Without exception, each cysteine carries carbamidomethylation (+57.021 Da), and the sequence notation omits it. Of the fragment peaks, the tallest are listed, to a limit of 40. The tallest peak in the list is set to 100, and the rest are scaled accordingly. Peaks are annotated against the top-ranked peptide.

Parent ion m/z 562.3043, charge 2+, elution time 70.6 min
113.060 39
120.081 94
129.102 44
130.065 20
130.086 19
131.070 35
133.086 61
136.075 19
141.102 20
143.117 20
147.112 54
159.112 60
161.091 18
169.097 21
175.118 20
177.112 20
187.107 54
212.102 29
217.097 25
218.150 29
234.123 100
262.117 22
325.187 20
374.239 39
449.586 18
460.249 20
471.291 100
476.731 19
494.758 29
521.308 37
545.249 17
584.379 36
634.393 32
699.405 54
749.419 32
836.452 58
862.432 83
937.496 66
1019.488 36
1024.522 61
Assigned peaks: 147.112 [y1+], 218.150 [y2+], 374.239 [y4+], 521.308 [y5+], 634.393 [y6+], 749.419 [y7+], 836.452 [y8+], 937.496 [y9+], 1024.522 [y10+], 187.107 [b2+], 129.102 [y1-H2O+], 130.086 [y1-NH3+], 460.249 [y9-H2O++], 169.097 [b2-H2O+], 159.112 [a2+], 120.081 [F immonium]
Best candidate: VSTSDIFGVAK (confident)
Modifications: none; Chemical formula: C50H82N12O17; Monoisotopic mass: 1122.5921 Da; Intensity explained: 46%; Order taken from the database: G8-V9

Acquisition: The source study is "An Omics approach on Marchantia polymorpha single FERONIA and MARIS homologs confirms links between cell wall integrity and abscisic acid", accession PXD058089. organism=Marchantia polymorpha. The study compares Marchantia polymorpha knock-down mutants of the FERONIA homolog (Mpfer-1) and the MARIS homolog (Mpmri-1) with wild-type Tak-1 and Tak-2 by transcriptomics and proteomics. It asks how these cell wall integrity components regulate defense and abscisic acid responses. Experimental condition: run type: fraction series; material: thallus with rhizoids; pooled conditions: Tak-1, Tak-2, Mpfer-1, Mpmri-1; extract: strong cation exchange fractionation; fraction: SCX fraction 6. Proteolysis: trypsin. Instrument: Q Exactive Plus (fragmentation by HCD).